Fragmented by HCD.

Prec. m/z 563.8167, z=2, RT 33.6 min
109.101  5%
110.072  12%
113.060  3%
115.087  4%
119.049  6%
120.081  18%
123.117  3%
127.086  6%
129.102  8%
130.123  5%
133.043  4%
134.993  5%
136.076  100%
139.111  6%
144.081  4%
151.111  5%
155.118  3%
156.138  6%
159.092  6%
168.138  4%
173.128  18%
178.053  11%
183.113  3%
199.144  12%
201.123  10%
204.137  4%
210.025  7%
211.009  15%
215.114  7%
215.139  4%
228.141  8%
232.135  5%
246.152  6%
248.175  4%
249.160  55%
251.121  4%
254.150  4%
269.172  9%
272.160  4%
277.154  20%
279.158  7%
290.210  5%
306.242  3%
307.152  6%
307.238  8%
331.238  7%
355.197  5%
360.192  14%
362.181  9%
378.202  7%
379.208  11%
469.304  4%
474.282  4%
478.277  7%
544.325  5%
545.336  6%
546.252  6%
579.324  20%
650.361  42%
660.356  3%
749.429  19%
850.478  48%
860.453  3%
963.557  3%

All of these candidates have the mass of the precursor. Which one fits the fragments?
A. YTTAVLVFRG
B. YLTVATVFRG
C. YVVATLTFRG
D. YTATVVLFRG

(B)
b and y ions matched in the spectrum: 3 for A, 9 for B, 2 for C and 2 for D.

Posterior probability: 0.99
Fragment annotation: imm F 120.08, imm Y 136.08, int(TV-CO) 173.13, int(TV-H2O) 183.11, int(TV) 201.12, y(2)-NH3+ 215.11, int(LT) 215.14, a(2)+ 249.16, int(TVA-H2O) 254.15, int(TVA) 272.16, b(2)+ 277.15, b(3)-H2O+ 360.19, y(3)-NH3+ 362.18, b(3)+ 378.20, y(3)+ 379.21, y(4)+ 478.28, y(5)+ 579.32, y(6)+ 650.36, y(7)+ 749.43, y(8)+ 850.48, y(9)+ 963.56